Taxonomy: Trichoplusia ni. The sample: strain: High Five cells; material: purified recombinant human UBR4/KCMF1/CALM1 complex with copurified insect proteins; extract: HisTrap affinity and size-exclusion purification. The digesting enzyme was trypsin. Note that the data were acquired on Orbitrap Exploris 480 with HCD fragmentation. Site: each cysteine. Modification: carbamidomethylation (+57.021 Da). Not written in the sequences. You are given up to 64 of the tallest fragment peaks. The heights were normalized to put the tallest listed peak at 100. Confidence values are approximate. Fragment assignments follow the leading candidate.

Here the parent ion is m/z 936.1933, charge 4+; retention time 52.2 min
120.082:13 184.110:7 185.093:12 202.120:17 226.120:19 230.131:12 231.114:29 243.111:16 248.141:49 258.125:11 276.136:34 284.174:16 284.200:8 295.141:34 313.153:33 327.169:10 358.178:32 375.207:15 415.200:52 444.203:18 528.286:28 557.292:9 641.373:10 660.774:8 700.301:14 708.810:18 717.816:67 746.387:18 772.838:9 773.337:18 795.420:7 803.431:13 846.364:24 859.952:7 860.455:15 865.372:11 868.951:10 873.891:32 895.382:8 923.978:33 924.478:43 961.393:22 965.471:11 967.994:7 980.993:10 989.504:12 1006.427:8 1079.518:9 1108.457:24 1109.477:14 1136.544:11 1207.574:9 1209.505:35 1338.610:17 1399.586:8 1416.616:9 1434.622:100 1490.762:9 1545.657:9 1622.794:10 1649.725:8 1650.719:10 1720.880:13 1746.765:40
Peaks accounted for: 284.174 y2 +HK | 444.203 y3 +C | 557.292 y4 +I | 846.364 y6 +CE | 961.393 y7 +D | 1108.457 y8 +F | 1209.505 y9 +T | 1434.622 y11 +PQ | 717.816 y11++ | 1649.725 y13 +SQ | 1746.765 y14 +P | 873.891 y14++ | 276.136 b2 +QF | 375.207 b3 +V | 868.951 b15++ | 660.774 y10-NH3++ | 1416.616 y11-H2O | 708.810 y11-H2O++ | 1545.657 y12-NH3 | 772.838 y12-H2O++ | 773.337 y12-NH3++ | 865.372 y14-NH3++ | 258.125 b2-H2O | 358.178 b3-NH3 | 415.200 b4-NH3 | 528.286 b5-NH3 | 641.373 b6-NH3 | 746.387 b13-H2O++ | 803.431 b14-NH3++ | 859.952 b15-H2O++ | 860.455 b15-NH3++ | 923.978 b16-H2O++ | 924.478 b16-NH3++ | 989.504 b17-H2O++ | 248.141 a2 | 185.093 int. PS | 226.120 int. QP | 243.111 int. QN | 284.200 int. GLL | 295.141 int. PSQ-H2O | 313.153 int. PSQ | 327.169 int. PQT | 120.082 imm F | 1650.719 y13 iso1
Possible peptides:
- QFVGLLALQNHQCINQMPSQPQTFDCEICHK [90%]
PTMs: only the fixed ones | Elemental formula: C160H249N47O49S4 | Theoretical neutral mass: 3740.7320 Da | Bonds covered: 13 of 30 | Species: Trichoplusia ni | Residues the ladder does not order: Q1-F2, G4-N15, Q16-M17, S19-Q20, P21-Q22, C26-E27, H30-K31